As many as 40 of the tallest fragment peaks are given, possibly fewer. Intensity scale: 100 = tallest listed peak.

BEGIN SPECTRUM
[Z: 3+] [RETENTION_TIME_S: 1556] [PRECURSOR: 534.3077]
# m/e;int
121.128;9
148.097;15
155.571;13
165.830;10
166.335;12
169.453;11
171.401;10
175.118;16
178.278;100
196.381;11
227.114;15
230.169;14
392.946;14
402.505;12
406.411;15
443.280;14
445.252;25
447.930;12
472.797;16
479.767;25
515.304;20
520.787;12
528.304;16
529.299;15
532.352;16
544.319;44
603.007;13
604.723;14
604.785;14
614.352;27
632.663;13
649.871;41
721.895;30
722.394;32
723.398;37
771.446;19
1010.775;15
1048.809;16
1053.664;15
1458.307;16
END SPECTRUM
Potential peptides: {"SRDK(+229.16)NQVVAAAGR": "secure, 99%"}
Mods: a TMT 6/10/11-plex tag on K4
Calculated mass: 1599.9008 Da
Mass error: +0.3 ppm
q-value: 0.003
From protein: Phosphatidylinositol-glycan-specific phospholipase D (GPLD1, A0A8P0PCS1)
Protein positions: 811-823
Annotated peaks:
y1	175.12
b2-NH3	227.11
cleaved tag	230.17
y5	445.25
b6^2	479.77
b7-NH3^2	520.79
prec-H2O^3	528.30
b7^2	529.30
y6	544.32
b9^2	614.35
b10^2	649.87
y8	771.45

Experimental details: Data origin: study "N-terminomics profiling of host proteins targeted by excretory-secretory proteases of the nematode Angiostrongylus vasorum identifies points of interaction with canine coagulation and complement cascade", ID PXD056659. Species listed for the study: Canis lupus familiaris and Angiostrongylus vasorum. The study asks which canine blood proteins are cleaved by excretory/secretory proteins (ESP, containing proteases) of the nematode Angiostrongylus vasorum. Plasma and serum from 5 healthy dogs were incubated with ESP or PBS. N-terminal peptides were enriched by TAILS with TMT10plex labelling, so each run holds all 10 samples of one material, injected in technical triplicate. Recorded for this sample: material: serum; health: healthy; tmt channels: Angiostrongylus vasorum ESP-treated and PBS control, 5 dogs each; extract: post-polymer N-terminal peptides (TAILS). The protease used was trypsin. Instrument: Orbitrap Fusion Lumos; fragmentation: HCD.